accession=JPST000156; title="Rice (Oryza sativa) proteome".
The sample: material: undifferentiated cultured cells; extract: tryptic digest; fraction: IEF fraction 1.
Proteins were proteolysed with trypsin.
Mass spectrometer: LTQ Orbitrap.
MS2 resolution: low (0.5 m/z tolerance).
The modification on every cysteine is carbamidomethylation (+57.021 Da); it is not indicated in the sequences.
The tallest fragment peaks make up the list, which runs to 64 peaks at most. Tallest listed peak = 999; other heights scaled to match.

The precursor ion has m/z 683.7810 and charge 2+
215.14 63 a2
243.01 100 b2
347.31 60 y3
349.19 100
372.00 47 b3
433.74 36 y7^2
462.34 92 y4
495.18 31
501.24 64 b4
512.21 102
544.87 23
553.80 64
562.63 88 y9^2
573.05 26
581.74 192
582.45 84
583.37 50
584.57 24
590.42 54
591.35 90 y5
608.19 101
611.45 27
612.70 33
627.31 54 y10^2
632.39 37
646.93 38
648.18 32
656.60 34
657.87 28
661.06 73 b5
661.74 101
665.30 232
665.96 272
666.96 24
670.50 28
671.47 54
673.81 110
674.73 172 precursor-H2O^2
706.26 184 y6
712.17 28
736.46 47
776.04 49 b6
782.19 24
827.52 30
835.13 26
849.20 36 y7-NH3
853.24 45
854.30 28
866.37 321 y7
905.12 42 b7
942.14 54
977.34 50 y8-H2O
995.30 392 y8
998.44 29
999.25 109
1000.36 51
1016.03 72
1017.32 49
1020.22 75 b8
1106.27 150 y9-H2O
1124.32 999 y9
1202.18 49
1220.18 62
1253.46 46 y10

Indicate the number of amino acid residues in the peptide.
Peptide length = 11 residues.

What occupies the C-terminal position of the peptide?
K = lysine.

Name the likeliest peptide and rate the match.
- LEEECDEDSLK, probability 99%